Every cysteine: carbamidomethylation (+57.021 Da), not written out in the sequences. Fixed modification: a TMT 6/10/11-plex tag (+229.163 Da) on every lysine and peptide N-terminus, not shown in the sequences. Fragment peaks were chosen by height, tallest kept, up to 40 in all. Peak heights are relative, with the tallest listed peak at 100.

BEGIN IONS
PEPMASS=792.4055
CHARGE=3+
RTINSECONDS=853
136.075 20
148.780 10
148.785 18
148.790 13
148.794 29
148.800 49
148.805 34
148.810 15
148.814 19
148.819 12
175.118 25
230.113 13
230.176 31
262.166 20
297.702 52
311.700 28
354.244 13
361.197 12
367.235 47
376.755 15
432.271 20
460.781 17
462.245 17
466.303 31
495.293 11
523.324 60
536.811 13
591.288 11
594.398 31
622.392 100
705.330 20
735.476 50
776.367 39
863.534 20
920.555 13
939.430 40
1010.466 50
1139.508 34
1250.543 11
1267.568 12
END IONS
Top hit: HVGVLQGSTQEAYANETWR
Reliability: 99%
Alternatives: none
Elemental formula: C101[13C]4H160N29[15N]O33; Theoretical neutral mass: 2374.1869 Da; Precursor mass error: +3.3 ppm; Explained intensity: 70%; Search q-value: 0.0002; Protein's organism: Escherichia coli; Precursor neutral mass: 2374.195 Da; Residues whose order the peaks leave open: S8-T9
Fragment annotation: 136.075 = imm(Y) | 175.118 = y1 | 230.113 = TQ internal | 262.166 = b3^2 | 311.700 = b4^2 | 361.197 = y2 | 367.235 = b1 | 432.271 = b6^2 | 460.781 = b7^2 | 462.245 = y3 | 466.303 = b2 | 495.293 = b8-H2O^2 | 523.324 = b3 | 591.288 = y4 | 594.398 = a4 | 622.392 = b4 | 705.330 = y5 | 735.476 = b5 | 776.367 = y6 | 863.534 = b6 | 920.555 = b7 | 939.430 = y7 | 1010.466 = y8 | 1139.508 = y9 | 1250.543 = y10-NH3 | 1267.568 = y10

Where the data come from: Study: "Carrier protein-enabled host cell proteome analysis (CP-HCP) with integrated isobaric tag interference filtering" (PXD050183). Biological source: Escherichia coli. The sample: strain: DH5-alpha; material: cell lysate digest; medium: LB broth. The sample was digested using trypsin. The peptide ions were fragmented by HCD; the mass spectrometer was Orbitrap Fusion.